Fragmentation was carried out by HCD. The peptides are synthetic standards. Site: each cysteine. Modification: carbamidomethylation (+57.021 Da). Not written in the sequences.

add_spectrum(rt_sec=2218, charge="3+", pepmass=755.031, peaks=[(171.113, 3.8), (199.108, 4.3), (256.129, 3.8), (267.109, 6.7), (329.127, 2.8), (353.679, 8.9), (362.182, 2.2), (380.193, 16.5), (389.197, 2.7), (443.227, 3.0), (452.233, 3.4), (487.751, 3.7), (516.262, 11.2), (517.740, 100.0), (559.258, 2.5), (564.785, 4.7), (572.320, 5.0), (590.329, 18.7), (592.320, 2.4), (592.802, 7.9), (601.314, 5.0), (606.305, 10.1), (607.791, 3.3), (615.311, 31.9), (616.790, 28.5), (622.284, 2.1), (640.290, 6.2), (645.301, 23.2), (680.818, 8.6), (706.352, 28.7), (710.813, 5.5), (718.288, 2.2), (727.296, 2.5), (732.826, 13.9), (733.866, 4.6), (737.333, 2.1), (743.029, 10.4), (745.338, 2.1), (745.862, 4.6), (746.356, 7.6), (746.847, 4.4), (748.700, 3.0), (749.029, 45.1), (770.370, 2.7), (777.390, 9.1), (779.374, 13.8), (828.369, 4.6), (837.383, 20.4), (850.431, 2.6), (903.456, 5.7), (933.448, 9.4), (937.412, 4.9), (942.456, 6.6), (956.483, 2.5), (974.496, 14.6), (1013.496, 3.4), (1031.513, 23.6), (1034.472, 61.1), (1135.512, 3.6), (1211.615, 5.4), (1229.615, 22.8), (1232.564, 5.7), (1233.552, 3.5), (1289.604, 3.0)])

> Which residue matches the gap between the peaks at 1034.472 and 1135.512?
The gap comes to 101.040. The residue that fits is threonine (T), residue mass 101.048.

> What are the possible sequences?
* EHLPLPSEAGPTPCAPASFER | 99%

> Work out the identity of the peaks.
ion	m/z
int PT-28	171.113
int PT	199.108
int GPT	256.129
b2	267.109
int PCA	329.127
y6^2+	353.679
b3-18	362.182
b3	380.193
y7^2+	389.197
b8-18^2+	443.227
b8^2+	452.233
b9^2+	487.751
b10^2+	516.262
y9^2+	517.740
y10-18^2+	559.258
b11^2+	564.785
b5-18	572.320
b5	590.329
b12-18^2+	606.305
b12^2+	615.311
y11^2+	616.790
y12^2+	645.301
y13^2+	680.818
y6	706.352
y14^2+	745.338
p-18^3+	749.029
b15-18^2+	770.370
y7	777.390
b15^2+	779.374
y16-18^2+	828.369
y16^2+	837.383
b8	903.456
y18-18^2+	933.448
y8	937.412
y18^2+	942.456
b9-18	956.483
b9	974.496
b10-18	1013.496
b10	1031.513
y9	1034.472
y10	1135.512
b12-18	1211.615
b12	1229.615
y11	1232.564
y12	1289.604

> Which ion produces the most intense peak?
The peak at m/z 517.740 is the ion y9^2+, which here means the last 9 residues (PCAPASFER), charge 2+.